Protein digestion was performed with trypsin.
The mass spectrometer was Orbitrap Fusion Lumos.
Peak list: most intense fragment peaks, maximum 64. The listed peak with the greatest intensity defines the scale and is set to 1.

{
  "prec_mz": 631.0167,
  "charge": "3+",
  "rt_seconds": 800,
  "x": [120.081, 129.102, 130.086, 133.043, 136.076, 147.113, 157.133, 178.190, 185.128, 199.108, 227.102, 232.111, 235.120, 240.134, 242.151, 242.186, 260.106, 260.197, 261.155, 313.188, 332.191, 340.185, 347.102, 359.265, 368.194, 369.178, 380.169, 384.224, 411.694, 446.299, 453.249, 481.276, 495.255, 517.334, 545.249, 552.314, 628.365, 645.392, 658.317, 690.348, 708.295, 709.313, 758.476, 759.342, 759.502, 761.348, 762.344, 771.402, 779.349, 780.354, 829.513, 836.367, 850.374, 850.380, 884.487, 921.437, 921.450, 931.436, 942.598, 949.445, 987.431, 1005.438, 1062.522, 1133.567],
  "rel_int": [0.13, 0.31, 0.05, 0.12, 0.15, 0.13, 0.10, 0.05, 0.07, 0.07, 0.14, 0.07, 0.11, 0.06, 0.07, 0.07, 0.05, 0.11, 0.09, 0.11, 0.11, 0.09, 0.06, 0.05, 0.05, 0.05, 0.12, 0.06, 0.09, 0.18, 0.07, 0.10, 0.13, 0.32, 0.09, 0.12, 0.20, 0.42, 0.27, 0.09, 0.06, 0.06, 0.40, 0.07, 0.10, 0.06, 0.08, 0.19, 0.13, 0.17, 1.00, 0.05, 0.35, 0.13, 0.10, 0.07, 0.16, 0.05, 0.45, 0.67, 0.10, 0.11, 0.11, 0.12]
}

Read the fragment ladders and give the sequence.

The precursor has m/z 631.0167 and charge 3+, which gives a neutral mass of 1890.028 Da.

y series, read from the C-terminus, beginning at water plus a proton (19.018):
y1 147.113: +128.095 = K
y2 260.197: +113.084 = L/I
y3 359.265: +99.068 = V
y4 446.299: +87.034 = S
y5 517.334: +71.035 = A
y6 645.392: +128.058 = Q
y7 758.476: +113.084 = L/I
y8 829.513: +71.037 = A
y9 942.598: +113.085 = L/I
Intact peptide (MH+) less the final y ion: 948.44 = a gap, left open

b series, N-terminal residue first, counted from a proton (1.007):
b2 242.186: +241.179 = a gap that could be K + L/I
b 690.348: +448.162 = a gap, left open
b 850.374: +160.026 = C(+57.02)
b 949.445: +99.071 = V
b 1062.522: +113.077 = L/I
b 1133.567: +71.045 = A

The steps fix [241.179 Da][448.162 Da]C(cam)VLALQASVLK, where a mass stands for residues that they leave open. Mass does not tell L from I, so L stands for either.

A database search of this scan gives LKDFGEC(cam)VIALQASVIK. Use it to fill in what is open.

241.179: LK, 241.179 by calculation
448.162: DFGE, 448.159 by calculation
Whole peptide: calculated 1890.028 Da, measured 1890.028.

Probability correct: 0.99
Assignments:
* 120.081 = imm(F)
* 129.102 = y1-H2O
* 130.086 = y1-NH3
* 133.043 = imm(C(cam))
* 147.113 = y1
* 157.133 = int IA-CO
* 185.128 = int IA
* 232.111 = int C(cam)V-CO
* 242.151 = int LQ
* 242.186 = b2
* 260.106 = int C(cam)V
* 260.197 = y2
* 313.188 = int ALQ
* 340.185 = b3-NH3
* 347.102 = int GEC(cam)
* 359.265 = y3
* 384.224 = int ALQA
* 446.299 = y4
* 517.334 = y5
* 628.365 = y6-NH3
* 645.392 = y6
* 690.348 = b6
* 758.476 = y7
* 829.513 = y8
* 850.374 = b7
* 921.450 = a8
* 931.436 = b8-H2O
* 942.598 = y9
* 949.445 = b8
* 1062.522 = b9
* 1133.567 = b10